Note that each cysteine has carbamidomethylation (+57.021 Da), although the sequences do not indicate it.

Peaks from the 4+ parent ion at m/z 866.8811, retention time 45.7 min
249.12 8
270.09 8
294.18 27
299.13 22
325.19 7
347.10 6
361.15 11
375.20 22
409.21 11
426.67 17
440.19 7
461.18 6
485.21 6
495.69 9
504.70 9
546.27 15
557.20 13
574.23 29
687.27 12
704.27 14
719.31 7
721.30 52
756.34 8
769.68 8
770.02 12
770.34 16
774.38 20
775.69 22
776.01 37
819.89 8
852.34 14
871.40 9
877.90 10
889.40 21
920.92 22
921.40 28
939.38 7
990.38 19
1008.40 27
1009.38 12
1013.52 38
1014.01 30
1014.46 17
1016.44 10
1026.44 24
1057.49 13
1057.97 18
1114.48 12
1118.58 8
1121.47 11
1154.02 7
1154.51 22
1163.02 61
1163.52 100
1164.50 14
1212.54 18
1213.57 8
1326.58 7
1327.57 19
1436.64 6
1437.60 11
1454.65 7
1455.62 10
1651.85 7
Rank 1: CGENLFMSSIPNSWSDAIQNWHDEVHDFK selected as M+1 - uncertain; CGENLFMSSIPNSWSDAIQN(deam)WHDEVHDFK - outside chance; CGENLFMSSIPN(deam)SWSDAIQNWHDEVHDFK - outside chance; CGENLFMSSIPNSWSDAIQ(deam)NWHDEVHDFK - outside chance
Neutral mass: 3463.495 Da (M+1 peak)
Fragment ions, assuming the first:
249.12 8 unassigned
270.09 8 unassigned
294.18 27 y2
299.13 22 PNS internal
325.19 7 IPN internal
347.10 6 b3
361.15 11 SWS internal
375.20 22 NLF internal
409.21 11 y3
426.67 17 unassigned
440.19 7 unassigned
461.18 6 unassigned
485.21 6 PNSW internal
495.69 9 unassigned
504.70 9 unassigned
546.27 15 y4
557.20 13 b5-17
574.23 29 b5
687.27 12 PNSWSD internal
704.27 14 b6-17
719.31 7 y11-17^2
721.30 52 b6
756.34 8 unassigned
769.68 8 unassigned
770.02 12 unassigned
770.34 16 unassigned
774.38 20 y6
775.69 22 y19^3
776.01 37 y19^3 M+1
819.89 8 y13^2
852.34 14 b7
871.40 9 y22^3
877.90 10 unassigned
889.40 21 y7
920.92 22 y15^2
921.40 28 unassigned
939.38 7 b8
990.38 19 unassigned
1008.40 27 b9-18
1009.38 12 b9-17
1013.52 38 unassigned
1014.01 30 unassigned
1014.46 17 unassigned
1016.44 10 unassigned
1026.44 24 unassigned
1057.49 13 unassigned
1057.97 18 unassigned
1114.48 12 y18^2
1118.58 8 unassigned
1121.47 11 b10-18
1154.02 7 y19-18^2
1154.51 22 y19-17^2
1163.02 61 y19^2
1163.52 100 y19^2 M+1
1164.50 14 unassigned
1212.54 18 y9
1213.57 8 unassigned
1326.58 7 y10
1327.57 19 unassigned
1436.64 6 y11-18
1437.60 11 b13
1454.65 7 y11
1455.62 10 unassigned
1651.85 7 unassigned

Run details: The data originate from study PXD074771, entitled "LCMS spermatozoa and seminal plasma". The material is from Equus caballus. Conditions of this sample: material: seminal plasma. Protease: trypsin. Spectra from Q Exactive HF, fragmentation method HCD.